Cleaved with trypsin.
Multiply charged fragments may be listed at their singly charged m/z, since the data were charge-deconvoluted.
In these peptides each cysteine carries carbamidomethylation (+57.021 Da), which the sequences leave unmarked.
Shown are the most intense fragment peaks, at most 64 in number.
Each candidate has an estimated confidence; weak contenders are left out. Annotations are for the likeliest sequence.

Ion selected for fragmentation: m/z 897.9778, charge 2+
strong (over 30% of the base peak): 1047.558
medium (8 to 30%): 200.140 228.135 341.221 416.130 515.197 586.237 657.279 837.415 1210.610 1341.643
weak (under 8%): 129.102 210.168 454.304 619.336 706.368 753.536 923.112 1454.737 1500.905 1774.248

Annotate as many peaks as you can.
[(129.102, "y1-H2O"), (200.140, "a2"), (228.135, "b2"), (341.221, "b3"), (454.304, "b4"), (619.336, "y6"), (706.368, "y7"), (837.415, "y8"), (1047.558, "y10"), (1210.610, "y11"), (1341.643, "y12"), (1454.737, "y13")]

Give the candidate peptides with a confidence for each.
QVLLMYPIMSTGNTVK (prob. 0.99)

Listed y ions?
y6, y7, y8, y10, y11, y12 and y13.

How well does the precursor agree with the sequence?
Since the calculated m/z is 897.9783, the error works out to -0.5 ppm.

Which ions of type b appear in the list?
b2, b3 and b4.